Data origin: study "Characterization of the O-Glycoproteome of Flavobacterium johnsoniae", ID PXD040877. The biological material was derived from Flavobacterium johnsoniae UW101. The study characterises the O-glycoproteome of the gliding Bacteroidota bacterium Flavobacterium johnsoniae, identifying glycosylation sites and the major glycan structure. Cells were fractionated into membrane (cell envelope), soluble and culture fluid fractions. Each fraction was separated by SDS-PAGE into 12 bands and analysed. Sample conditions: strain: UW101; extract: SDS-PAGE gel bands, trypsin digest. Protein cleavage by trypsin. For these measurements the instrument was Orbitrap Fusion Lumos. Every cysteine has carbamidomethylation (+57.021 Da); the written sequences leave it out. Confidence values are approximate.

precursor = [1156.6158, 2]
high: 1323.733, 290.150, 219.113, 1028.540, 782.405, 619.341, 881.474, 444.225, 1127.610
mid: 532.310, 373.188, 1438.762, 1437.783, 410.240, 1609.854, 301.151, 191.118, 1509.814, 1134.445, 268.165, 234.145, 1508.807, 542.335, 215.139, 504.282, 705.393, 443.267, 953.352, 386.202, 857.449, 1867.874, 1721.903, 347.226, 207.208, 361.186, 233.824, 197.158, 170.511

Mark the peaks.
y2 = 234.15, y3 = 347.23, y5 = 532.31, y6 = 619.34, y7 = 782.41, y8 = 881.47, y9 = 1028.54, y10 = 1127.61, y12 = 1323.73, y13 = 1437.78, y14 = 1508.81, y15 = 1609.85, b2 = 219.11, b3 = 290.15, b5 = 504.28, b9-H2O = 857.45, a2 = 191.12, internal-LT = 215.14, internal-TAQ = 301.15, internal-SGQL = 386.20, internal-NPVV = 410.24, internal-PVVF = 443.27, internal-PVVFV = 542.34, internal-PVVFVY = 705.39, y14 M+1 = 1509.81

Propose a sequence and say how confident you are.
AFALTAQTANPVVFVYSGQLSK
How sure: very high
Not ruled out: n/a

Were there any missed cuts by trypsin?
Missed cleavages: none.

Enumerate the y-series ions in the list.
y2, y3, y5, y6, y7, y8, y9, y10, y12, y13, y14 and y15.